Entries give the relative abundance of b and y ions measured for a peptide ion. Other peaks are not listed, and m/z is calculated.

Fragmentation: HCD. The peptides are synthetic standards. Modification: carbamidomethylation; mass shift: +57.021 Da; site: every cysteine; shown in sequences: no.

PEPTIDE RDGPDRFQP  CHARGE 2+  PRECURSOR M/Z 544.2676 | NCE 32
• 272.14 = 25 [b2]
• 329.16 = 3 [b3]
• 380.19 = 2 [y6^2]
• 426.21 = 2 [b4]
• 541.24 = 97 [b5]
• 547.30 = 100 [y4]
• 662.33 = 2 [y5]
• 759.38 = 5 [y6]
• 931.43 = 18 [y8]

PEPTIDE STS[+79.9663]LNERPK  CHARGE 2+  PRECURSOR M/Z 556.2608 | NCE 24
• 147.11 = 3 [y1]
• 189.09 = 45 [b2]
• 244.17 = 69 [y2]
• 322.18 = 4 [y5^2]
• 356.09 = 20 [b3]
• 378.72 = 13 [y6^2]
• 400.27 = 57 [y3]
• 462.22 = 100 [y7^2]
• 512.74 = 17 [y8^2]
• 529.31 = 34 [y4]
• 583.21 = 9 [b5]
• 643.35 = 100 [y5]
• 712.25 = 13 [b6]
• 756.44 = 88 [y6]
• 868.36 = 51 [b7]
• 923.43 = 34 [y7]

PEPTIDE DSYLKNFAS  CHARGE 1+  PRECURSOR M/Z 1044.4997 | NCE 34
• 203.07 = 7 [b2]
• 366.13 = 100 [b3]
• 479.21 = 32 [b4]
• 566.29 = 37 [y5]
• 607.31 = 5 [b5]
• 679.38 = 7 [y6]
• 721.35 = 44 [b6]
• 868.42 = 22 [b7]
• 929.47 = 3 [y8]
• 939.46 = 7 [b8]

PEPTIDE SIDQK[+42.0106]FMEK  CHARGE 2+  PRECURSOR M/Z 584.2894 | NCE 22
• 147.11 = 7 [y1]
• 201.12 = 36 [b2]
• 276.16 = 6 [y2]
• 316.15 = 8 [b3]
• 407.20 = 8 [y3]
• 426.72 = 2 [y6^2]
• 444.21 = 3 [b4]
• 484.23 = 32 [y7^2]
• 540.77 = 4 [y8^2]
• 554.26 = 12 [y4]
• 614.31 = 5 [b5]
• 724.37 = 13 [y5]
• 761.38 = 2 [b6]
• 852.43 = 12 [y6]
• 892.42 = 2 [b7]
• 967.46 = 100 [y7]
• 1021.47 = 3 [b8]

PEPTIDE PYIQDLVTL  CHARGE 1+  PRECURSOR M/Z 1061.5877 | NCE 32
• 233.15 = 3 [y2]
• 261.12 = 91 [b2]
• 374.21 = 46 [b3]
• 502.27 = 42 [b4]
• 617.29 = 100 [b5]
• 730.38 = 29 [b6]
• 829.45 = 7 [b7]
• 930.49 = 1 [b8]